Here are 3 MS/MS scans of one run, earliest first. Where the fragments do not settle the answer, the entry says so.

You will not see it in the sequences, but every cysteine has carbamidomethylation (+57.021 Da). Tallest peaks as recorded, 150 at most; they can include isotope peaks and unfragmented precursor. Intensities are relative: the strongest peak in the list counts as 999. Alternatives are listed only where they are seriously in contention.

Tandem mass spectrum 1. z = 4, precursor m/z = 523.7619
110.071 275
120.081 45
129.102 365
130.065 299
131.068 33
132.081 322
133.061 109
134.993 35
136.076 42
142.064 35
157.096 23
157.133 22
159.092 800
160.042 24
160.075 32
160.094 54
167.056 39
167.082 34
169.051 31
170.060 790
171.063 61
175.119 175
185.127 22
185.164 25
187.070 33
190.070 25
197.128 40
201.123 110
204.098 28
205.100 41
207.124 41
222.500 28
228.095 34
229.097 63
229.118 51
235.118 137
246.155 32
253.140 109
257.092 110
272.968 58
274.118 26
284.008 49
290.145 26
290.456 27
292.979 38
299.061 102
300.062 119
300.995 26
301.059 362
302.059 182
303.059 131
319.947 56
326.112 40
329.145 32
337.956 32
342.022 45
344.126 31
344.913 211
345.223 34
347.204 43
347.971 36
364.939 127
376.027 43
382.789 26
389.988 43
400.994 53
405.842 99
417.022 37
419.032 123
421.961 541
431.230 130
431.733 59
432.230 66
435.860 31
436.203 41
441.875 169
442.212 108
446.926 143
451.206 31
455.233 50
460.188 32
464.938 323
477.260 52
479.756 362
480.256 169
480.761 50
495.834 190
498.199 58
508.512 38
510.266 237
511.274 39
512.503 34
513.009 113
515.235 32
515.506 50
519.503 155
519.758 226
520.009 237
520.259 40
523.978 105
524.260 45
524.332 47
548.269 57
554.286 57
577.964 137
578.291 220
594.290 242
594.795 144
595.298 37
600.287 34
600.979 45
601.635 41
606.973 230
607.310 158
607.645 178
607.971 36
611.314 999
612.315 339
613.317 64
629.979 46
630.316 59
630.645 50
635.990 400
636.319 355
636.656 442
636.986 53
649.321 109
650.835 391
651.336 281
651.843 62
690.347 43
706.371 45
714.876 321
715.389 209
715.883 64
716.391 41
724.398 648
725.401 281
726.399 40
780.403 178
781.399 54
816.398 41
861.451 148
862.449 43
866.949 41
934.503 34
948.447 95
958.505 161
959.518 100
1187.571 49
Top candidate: WSSATMKIDNPHITYTAR
Assignment confidence: 0.99
Also possible: n/a
Elemental formula: C92H142N26O28S | Theoretical neutral mass: 2091.0208 Da
Explained peaks:
- 110.071: Imm-H
- 136.076: Imm-Y
- 159.092: Imm-W
- 160.094: Imm-W 13C
- 175.119: y1
- 201.123: ID-CO internal
- 207.124: PH-CO internal
- 229.118: ID internal
- 235.118: PH internal
- 246.155: y2
- 274.118: b2
- 347.204: y3
- 431.230: y7++
- 431.733: y7++ 13C
- 479.756: y8++
- 480.256: y8++ 13C
- 480.761: y8++ 13C2
- 510.266: y4
- 511.274: y4 13C
- 519.503: prec-NH3++++
- 519.758: prec-NH3++++ 13C
- 520.009: prec-NH3++++ 13C2
- 520.259: prec-NH3++++ 13C3
- 554.286: y14+++
- 577.964: y15+++
- 594.290: y10++
- 594.795: y10++ 13C
- 595.298: y10++ 13C2
- 606.973: y16+++
- 607.310: y16+++ 13C
- 607.645: y16+++ 13C2
- 611.314: y5
- 612.315: PHITY internal
- 613.317: PHITY internal 13C
- 635.990: y17+++
- 636.319: y17+++ 13C
- 636.656: y17+++ 13C2
- 636.986: y17+++ 13C3
- 650.835: y11++
- 651.336: y11++ 13C
- 651.843: y11++ 13C2
- 706.371: y12-NH3++
- 714.876: y12++
- 724.398: y6
- 725.401: y6 13C
- 726.399: y6 13C2
- 780.403: y13++
- 861.451: y7
- 862.449: y7 13C
- 958.505: y8
- 1187.571: y10

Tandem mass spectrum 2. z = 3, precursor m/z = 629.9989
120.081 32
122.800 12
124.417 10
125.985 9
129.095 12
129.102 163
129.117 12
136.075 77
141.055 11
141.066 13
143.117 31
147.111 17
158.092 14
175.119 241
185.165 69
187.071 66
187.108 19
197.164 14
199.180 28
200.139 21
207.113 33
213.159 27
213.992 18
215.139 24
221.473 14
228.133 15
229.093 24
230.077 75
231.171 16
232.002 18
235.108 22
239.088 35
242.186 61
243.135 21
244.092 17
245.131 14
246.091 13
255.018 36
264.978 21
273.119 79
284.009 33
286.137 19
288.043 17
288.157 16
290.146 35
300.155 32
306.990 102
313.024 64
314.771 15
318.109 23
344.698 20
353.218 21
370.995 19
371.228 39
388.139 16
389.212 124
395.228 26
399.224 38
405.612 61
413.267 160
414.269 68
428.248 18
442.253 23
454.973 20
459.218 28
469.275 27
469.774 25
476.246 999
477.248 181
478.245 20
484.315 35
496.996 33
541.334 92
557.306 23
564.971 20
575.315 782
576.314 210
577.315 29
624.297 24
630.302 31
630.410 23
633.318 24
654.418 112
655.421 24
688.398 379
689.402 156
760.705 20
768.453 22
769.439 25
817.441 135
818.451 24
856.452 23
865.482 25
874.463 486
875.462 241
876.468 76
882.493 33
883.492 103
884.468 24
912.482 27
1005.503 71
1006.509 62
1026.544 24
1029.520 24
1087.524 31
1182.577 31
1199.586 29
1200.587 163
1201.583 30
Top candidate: LKELGIN[+0.9840]NMGELVSVDR
Assignment confidence: 0.60
Also possible: LKELGINN[+0.9840]MGELVSVDR - 0.35
Explained peaks for the leading candidate:
- 158.092: y1-NH3
- 175.119: y1
- 185.165: LV-CO internal
- 187.071: GE internal
- 187.108: VS internal
- 213.159: LV internal
- 215.139: EL-CO internal
- 230.077: N[+0.9840]N internal
- 242.186: b2
- 243.135: EL internal
- 246.091: NM internal
- 273.119: y2-NH3
- 290.146: y2
- 300.155: ELG internal
- 353.218: b3-H2O
- 371.228: b3
- 389.212: y3
- 399.224: LGIN[+0.9840] internal
- 428.248: KELG internal
- 459.218: y4-NH3
- 476.246: y4
- 477.248: y4 13C
- 484.315: b4
- 541.334: b5
- 557.306: y5-H2O
- 575.315: y5
- 576.314: y5 13C
- 577.315: y5 13C2
- 654.418: b6
- 655.421: b6 13C
- 688.398: y6
- 689.402: y6 13C
- 769.439: b7
- 817.441: y7
- 818.451: y7 13C
- 856.452: y8-H2O
- 865.482: b8-H2O
- 874.463: y8
- 875.462: y8 13C
- 876.468: y8 13C2
- 883.492: b8
- 1005.503: y9
- 1006.509: y9 13C
- 1182.577: b11-H2O
- 1200.587: b11
- 1201.583: b11 13C

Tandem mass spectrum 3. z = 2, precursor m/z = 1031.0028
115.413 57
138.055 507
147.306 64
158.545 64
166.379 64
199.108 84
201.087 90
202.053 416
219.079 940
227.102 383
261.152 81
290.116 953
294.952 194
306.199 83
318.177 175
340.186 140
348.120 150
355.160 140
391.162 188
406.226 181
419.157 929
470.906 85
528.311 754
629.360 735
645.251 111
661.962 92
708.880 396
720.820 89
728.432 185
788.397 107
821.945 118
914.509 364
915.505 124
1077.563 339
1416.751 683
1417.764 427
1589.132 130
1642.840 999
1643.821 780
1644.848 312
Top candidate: AM[+15.9949]AEPEPEIYWVTPIGNK
Assignment confidence: 0.99
Also possible: n/a
Elemental formula: C94H141N21O29S | Theoretical neutral mass: 2059.9925 Da
Explained peaks:
- 199.108: TP internal
- 201.087: AE internal
- 219.079: b2
- 227.102: EP internal
- 261.152: y2
- 290.116: b3
- 318.177: y3
- 340.186: PEI internal
- 348.120: M[+15.9949]AE internal
- 355.160: b4-CH4SO
- 391.162: a4
- 419.157: b4
- 528.311: y5
- 629.360: y6
- 645.251: b6
- 708.880: y12++
- 728.432: y7
- 788.397: PEIYWV internal
- 914.509: y8
- 915.505: y8 13C
- 1077.563: y9
- 1416.751: y12
- 1417.764: y12 13C
- 1642.840: y14

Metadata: Species sampled: Homo sapiens. Digest: trypsin. These are HCD spectra.